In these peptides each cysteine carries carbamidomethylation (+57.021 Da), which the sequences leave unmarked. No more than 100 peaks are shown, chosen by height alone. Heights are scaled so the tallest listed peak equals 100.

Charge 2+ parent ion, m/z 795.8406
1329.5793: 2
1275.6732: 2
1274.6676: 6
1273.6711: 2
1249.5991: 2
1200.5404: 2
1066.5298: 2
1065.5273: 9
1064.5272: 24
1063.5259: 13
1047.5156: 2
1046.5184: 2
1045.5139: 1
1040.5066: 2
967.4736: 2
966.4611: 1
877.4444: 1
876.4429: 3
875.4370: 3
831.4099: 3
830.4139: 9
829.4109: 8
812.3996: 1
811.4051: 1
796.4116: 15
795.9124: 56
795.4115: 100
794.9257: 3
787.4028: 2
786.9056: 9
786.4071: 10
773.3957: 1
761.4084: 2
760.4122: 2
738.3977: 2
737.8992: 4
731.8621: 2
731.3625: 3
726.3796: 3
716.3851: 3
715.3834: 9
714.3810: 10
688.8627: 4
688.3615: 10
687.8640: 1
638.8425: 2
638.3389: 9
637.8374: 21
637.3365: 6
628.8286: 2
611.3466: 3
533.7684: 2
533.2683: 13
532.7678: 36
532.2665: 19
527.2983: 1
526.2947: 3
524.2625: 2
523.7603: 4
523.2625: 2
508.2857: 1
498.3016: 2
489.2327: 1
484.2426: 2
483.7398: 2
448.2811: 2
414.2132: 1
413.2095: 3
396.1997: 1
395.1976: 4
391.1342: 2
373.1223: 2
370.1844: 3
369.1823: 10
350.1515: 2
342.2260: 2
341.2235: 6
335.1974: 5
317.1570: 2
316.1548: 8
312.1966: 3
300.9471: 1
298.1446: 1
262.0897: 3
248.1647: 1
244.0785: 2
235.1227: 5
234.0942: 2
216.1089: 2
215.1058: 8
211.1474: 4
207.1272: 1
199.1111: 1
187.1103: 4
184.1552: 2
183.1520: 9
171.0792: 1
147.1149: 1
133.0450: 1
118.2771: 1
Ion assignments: 147.1149: y1, 248.1647: y2, 335.1974: y3, 448.2811: y4, 611.3466: y5, 726.3796: y6, 1040.5066: y9, 1200.5404: y10, 1329.5793: y11, 262.0897: b2, 391.1342: b3, 966.4611: y8-17, 244.0785: b2-18, 373.1223: b3-18, 133.0450: a1, 234.0942: a2
Candidate sequences:
1. CTECGEQN[Deamidated]YISTK, probable, 90%
Elemental formula: C63H99N17O27S2 | Bond coverage: 9 of 12 | From protein: Large ribosomal subunit protein bL33 (rpmG, A0A1D2L7K7) | Protein positions: 9-21 | Organism: Brochothrix thermosphacta | Precursor neutral mass: 1589.667 Da

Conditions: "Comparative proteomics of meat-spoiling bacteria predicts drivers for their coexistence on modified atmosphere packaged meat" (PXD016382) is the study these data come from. Recorded for this sample: material: bacterial cells; medium: meat simulation medium; time: exponential growth phase. Enzyme used for proteolysis: trypsin. Spectra were acquired by HCD fragmentation; the instrument was Q Exactive HF-X.